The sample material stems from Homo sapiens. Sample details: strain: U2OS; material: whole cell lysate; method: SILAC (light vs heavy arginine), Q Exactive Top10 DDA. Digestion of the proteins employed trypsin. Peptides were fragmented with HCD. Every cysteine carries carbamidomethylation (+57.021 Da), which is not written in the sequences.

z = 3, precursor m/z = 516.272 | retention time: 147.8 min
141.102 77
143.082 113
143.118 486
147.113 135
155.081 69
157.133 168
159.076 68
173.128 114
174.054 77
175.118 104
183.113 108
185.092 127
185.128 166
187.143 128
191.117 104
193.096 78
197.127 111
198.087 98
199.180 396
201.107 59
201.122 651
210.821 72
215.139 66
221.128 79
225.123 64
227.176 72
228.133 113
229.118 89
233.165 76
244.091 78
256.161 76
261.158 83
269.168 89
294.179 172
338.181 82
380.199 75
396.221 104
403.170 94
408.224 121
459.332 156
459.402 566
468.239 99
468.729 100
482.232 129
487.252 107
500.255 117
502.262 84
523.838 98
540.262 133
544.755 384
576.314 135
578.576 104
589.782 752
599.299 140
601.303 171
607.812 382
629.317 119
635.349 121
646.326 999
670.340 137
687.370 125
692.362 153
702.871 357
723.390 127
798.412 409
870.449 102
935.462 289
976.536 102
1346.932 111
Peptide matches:
* AALLN[Deamidated]QHYQVNFK (confidence 0.60)
* AALLNQ[Deamidated]HYQVNFK (confidence 0.40)
The doubt is over which residue is modified.
Source protein: Bifunctional glutamate/proline--tRNA ligase (EPRS1, P07814); Taxon: Homo sapiens
Peak annotations (top candidate): 646.33 (y10++), 589.78 (y9++), 798.41 (y6+), 702.87 (y11++), 935.46 (y7+), 294.18 (y2+), 147.11 (y1+), 635.35 (y5+), 408.22 (y3+), 143.08 (b2+), 468.24 (y7++), 256.16 (b3+)